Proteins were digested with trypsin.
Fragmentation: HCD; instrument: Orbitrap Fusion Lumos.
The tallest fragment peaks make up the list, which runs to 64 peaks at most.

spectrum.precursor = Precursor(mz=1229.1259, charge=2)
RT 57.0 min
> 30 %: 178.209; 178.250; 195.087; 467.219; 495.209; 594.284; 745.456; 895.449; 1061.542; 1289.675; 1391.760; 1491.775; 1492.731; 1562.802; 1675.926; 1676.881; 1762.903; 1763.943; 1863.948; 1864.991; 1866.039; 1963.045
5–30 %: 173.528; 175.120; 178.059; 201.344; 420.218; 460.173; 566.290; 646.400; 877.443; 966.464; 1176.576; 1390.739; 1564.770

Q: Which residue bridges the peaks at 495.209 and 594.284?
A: Gap 99.075: valine (V), residue mass 99.068.

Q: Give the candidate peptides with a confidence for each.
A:
1) GHGGWVTSLATTLDNSDVLLSASR (confidence 99%)

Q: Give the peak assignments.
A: y1 (175.120), b2 (195.087), y4 (420.218), b5 (495.209), b6 (594.284), y6 (646.400), y7 (745.456), b9-H2O (877.443), b9 (895.449), b10 (966.464), y10 (1061.542), y11 (1176.576), y12 (1289.675), y13 (1390.739), y14 (1491.775), b15-H2O (1492.731), y15 (1562.802), y17 (1762.903), y18 (1863.948), y19 (1963.045)

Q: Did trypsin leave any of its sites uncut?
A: Missed sites: 0.

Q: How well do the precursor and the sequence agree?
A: Computed m/z 1229.1221, giving +3.1 ppm error.